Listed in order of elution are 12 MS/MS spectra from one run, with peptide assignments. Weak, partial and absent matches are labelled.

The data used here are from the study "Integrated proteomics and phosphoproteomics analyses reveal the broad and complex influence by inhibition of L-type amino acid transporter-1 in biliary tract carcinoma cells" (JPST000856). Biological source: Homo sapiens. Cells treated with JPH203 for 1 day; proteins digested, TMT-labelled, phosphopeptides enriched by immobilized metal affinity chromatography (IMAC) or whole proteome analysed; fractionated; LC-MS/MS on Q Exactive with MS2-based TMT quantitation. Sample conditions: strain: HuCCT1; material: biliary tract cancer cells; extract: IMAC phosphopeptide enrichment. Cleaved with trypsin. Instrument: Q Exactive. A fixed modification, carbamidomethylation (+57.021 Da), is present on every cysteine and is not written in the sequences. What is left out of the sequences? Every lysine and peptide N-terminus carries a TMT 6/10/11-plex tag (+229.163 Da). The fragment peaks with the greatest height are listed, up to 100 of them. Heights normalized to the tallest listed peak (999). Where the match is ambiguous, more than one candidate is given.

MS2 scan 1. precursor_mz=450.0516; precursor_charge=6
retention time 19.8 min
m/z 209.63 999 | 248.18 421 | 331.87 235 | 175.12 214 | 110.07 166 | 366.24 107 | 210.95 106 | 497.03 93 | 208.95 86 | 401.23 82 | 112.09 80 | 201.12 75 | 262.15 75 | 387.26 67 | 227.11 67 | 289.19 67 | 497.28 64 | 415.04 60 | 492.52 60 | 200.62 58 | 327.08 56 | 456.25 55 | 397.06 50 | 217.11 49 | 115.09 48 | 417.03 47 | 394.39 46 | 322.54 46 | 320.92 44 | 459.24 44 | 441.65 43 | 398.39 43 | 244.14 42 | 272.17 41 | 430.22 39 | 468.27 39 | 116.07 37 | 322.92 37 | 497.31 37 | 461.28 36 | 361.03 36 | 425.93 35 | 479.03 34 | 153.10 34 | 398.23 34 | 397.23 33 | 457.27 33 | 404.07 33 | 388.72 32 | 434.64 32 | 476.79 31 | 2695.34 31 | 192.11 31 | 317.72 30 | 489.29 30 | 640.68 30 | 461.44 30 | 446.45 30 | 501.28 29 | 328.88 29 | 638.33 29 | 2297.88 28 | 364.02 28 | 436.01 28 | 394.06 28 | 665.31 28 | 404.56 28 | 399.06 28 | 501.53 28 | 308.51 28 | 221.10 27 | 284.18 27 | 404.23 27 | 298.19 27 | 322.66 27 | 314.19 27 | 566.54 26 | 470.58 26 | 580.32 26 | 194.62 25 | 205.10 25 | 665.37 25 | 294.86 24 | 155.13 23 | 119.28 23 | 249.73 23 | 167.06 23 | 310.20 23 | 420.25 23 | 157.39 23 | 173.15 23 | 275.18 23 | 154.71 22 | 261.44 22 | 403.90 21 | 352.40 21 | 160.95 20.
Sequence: no peptide assigned

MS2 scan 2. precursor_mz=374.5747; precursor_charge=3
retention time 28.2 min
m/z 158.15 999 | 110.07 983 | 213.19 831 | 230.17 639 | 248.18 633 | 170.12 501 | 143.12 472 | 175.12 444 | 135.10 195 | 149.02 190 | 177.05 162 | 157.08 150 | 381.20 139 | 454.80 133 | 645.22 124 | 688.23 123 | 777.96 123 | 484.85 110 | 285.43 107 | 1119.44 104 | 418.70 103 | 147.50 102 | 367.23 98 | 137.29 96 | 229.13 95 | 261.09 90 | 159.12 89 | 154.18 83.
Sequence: unassigned

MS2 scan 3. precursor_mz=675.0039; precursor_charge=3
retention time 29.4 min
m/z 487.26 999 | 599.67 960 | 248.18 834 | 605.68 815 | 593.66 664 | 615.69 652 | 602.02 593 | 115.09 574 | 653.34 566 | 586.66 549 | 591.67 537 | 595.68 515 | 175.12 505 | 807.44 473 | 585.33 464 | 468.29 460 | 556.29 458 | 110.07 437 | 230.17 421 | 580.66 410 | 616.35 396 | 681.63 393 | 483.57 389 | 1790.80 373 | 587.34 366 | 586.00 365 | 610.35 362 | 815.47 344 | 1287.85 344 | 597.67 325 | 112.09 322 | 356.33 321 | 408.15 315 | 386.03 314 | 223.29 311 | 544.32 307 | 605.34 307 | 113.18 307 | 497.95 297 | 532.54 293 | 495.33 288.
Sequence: unassigned

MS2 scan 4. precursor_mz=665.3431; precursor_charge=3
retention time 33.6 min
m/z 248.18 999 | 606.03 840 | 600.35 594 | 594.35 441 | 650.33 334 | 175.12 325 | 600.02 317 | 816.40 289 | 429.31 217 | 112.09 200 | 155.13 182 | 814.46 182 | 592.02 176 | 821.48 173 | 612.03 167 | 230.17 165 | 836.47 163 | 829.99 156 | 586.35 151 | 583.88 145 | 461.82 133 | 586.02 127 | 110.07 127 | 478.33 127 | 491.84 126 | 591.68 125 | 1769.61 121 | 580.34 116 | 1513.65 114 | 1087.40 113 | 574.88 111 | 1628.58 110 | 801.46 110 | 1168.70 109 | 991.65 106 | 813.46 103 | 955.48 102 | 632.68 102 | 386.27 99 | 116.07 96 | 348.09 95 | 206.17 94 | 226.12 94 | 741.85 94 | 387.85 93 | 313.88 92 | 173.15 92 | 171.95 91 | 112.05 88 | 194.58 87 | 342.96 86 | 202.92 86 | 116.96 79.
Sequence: unassigned

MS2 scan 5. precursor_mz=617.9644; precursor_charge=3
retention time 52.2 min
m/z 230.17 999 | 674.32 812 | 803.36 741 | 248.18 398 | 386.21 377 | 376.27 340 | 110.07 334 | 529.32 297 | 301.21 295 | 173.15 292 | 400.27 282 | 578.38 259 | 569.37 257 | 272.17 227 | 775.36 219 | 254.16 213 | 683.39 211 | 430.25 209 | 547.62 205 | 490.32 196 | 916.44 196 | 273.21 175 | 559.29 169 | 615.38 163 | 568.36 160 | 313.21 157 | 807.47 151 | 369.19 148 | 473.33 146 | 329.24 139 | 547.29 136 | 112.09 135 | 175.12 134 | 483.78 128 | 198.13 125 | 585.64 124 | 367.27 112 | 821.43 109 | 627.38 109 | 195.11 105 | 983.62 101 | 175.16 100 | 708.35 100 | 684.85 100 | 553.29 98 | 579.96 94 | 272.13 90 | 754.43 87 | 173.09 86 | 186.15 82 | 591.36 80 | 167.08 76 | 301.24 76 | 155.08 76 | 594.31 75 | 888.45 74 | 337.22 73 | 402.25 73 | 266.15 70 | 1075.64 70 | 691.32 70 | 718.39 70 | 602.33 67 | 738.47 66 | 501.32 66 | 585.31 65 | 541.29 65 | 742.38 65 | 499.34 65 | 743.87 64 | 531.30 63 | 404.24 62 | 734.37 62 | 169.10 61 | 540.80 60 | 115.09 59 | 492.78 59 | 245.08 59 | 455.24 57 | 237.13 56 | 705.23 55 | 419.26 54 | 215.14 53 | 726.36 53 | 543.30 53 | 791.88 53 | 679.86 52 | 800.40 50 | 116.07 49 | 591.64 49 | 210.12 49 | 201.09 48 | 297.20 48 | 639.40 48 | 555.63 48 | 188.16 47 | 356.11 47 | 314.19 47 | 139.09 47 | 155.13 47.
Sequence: unidentified

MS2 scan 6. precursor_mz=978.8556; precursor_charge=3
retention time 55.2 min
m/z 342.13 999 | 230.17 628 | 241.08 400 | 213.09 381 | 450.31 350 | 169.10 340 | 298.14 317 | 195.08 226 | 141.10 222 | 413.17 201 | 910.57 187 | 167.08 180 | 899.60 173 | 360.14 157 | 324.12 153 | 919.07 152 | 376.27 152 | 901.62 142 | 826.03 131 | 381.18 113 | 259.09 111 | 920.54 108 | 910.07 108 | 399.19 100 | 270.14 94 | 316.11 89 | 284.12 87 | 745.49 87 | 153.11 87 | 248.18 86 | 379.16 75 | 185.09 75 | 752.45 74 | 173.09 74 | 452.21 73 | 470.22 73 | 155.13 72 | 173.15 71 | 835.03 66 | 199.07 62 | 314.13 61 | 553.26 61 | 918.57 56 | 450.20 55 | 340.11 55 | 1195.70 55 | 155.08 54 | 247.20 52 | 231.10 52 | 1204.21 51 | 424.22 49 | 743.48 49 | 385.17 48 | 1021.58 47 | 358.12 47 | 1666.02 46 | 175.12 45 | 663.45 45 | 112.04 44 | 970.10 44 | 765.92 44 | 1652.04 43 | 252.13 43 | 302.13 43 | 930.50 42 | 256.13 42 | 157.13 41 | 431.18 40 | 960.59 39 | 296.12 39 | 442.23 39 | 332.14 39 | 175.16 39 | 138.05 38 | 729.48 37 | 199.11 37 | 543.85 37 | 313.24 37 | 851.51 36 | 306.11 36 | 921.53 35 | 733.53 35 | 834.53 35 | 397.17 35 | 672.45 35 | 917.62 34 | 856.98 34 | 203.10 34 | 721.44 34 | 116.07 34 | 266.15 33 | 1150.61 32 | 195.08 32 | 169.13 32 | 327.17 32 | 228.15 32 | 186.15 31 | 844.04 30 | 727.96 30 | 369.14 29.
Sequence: not identified

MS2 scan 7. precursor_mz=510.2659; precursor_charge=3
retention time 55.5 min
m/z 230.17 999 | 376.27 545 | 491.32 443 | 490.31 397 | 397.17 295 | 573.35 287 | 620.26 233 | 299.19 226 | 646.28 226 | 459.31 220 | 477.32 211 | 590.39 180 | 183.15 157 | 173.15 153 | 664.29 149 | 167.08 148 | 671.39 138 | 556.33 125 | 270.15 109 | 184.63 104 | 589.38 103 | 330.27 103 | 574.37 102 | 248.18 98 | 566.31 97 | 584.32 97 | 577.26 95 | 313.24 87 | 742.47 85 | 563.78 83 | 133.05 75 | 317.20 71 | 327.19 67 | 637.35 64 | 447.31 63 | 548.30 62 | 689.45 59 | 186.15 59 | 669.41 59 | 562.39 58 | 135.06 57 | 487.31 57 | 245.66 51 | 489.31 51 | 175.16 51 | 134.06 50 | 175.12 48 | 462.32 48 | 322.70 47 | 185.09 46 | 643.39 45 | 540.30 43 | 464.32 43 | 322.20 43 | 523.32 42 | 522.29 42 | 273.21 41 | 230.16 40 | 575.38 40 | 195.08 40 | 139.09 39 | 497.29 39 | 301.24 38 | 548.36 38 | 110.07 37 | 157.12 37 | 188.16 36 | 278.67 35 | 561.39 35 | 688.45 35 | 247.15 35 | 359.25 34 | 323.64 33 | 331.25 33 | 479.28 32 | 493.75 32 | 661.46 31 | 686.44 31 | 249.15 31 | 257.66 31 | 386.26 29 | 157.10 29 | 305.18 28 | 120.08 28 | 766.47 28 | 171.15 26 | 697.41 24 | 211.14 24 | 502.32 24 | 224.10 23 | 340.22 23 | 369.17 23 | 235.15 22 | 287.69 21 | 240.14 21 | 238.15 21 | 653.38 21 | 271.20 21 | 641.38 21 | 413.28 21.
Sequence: unknown

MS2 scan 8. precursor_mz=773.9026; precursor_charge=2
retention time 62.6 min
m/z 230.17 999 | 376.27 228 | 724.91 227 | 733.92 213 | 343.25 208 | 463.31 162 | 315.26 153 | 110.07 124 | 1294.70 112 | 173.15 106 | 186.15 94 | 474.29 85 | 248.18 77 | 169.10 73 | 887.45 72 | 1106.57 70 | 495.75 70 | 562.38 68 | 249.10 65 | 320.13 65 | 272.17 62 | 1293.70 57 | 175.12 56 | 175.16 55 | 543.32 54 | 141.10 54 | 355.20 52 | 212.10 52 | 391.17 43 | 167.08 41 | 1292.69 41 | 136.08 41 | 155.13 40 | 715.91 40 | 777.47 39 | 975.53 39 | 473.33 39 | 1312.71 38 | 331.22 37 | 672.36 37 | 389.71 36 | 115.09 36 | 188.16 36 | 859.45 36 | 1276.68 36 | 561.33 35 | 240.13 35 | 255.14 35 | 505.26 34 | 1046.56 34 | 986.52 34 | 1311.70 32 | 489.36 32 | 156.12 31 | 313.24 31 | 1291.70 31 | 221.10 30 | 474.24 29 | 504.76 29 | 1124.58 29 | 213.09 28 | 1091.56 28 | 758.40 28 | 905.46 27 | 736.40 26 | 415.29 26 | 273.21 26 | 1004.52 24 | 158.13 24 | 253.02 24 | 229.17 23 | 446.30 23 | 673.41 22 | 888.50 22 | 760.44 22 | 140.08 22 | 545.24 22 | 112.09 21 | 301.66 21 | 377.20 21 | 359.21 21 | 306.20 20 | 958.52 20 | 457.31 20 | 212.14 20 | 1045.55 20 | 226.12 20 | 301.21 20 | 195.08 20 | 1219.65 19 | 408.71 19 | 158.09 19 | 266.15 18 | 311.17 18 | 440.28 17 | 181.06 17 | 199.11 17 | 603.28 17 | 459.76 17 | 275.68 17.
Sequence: unidentified

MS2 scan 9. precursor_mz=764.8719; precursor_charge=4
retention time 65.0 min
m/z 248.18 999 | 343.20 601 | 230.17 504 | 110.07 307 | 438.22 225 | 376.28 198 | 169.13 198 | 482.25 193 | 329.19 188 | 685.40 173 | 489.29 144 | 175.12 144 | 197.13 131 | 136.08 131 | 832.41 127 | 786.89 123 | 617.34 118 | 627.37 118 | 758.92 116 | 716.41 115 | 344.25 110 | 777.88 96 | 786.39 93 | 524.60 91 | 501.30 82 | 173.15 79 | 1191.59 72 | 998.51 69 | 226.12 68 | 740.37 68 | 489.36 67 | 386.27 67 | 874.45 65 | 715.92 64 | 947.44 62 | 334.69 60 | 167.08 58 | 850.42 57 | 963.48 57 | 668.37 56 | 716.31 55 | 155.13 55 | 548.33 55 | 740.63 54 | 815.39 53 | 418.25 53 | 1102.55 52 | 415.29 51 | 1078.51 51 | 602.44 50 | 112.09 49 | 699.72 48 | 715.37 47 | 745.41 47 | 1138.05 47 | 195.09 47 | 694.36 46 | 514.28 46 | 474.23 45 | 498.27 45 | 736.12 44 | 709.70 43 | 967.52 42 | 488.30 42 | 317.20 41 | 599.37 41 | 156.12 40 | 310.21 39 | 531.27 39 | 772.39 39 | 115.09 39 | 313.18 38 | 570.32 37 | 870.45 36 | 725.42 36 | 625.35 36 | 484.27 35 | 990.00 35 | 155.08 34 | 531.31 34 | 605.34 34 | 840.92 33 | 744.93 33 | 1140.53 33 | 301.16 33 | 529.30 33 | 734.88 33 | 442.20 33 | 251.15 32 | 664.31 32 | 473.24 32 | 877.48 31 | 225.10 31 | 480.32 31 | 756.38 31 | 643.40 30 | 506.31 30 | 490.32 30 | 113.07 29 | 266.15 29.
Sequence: none found

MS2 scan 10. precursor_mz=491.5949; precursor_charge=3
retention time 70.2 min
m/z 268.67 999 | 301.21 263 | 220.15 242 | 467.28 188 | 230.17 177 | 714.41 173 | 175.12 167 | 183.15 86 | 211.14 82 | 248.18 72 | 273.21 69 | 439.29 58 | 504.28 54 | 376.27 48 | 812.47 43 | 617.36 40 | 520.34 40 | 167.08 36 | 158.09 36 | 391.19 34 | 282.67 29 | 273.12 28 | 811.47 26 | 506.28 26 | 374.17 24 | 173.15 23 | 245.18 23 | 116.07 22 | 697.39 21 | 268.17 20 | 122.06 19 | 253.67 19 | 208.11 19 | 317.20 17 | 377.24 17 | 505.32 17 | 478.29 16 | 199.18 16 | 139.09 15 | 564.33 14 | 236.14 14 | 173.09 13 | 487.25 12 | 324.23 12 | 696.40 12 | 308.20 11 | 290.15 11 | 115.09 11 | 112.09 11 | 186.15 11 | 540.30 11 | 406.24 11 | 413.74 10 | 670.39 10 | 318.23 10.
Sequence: no reliable match

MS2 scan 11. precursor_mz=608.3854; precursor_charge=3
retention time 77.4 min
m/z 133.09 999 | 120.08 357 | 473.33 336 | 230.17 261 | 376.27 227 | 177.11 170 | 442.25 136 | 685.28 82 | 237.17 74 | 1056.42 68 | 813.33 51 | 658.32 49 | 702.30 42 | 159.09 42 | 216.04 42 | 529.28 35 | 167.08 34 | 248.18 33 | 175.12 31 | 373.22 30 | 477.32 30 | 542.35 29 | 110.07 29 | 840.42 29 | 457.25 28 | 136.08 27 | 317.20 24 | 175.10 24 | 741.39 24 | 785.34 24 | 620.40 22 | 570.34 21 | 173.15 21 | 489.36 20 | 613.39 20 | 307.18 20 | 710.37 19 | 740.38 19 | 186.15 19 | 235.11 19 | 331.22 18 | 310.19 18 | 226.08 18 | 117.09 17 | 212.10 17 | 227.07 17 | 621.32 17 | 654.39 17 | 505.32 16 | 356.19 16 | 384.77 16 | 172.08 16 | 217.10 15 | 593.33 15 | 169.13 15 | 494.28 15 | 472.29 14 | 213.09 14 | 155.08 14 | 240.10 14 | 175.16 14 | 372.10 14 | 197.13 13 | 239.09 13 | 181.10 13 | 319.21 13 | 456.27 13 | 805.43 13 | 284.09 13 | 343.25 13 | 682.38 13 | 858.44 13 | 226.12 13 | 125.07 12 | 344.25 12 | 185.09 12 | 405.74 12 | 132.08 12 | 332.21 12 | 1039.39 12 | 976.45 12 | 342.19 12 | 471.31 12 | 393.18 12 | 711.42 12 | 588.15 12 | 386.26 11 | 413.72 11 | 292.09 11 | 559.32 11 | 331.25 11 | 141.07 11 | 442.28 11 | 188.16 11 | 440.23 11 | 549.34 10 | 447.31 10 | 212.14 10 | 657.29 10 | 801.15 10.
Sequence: LQKFDLFPK
P(correct): 30%
Assignments: {"y1": 376.27, "y2": 473.33, "y2^2": 237.17, "y3": 620.40, "b1": 343.25, "b2": 471.31, "imm. F": 120.08, "tag ion": 230.17}

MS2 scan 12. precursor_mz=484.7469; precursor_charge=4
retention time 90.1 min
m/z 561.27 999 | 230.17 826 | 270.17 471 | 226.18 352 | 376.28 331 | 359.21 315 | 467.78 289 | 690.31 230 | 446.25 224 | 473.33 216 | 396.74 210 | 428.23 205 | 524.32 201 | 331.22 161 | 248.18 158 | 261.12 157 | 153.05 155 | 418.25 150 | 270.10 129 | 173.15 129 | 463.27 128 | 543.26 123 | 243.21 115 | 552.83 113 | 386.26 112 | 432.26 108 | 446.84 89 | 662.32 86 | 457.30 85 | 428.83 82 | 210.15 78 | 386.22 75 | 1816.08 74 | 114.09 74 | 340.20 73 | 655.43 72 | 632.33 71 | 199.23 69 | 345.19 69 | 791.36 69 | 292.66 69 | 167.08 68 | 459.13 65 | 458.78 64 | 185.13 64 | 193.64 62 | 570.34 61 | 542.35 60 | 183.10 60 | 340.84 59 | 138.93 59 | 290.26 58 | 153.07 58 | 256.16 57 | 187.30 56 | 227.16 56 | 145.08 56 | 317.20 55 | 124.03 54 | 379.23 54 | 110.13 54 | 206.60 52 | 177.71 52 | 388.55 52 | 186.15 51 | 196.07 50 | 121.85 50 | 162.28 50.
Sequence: no peptide assigned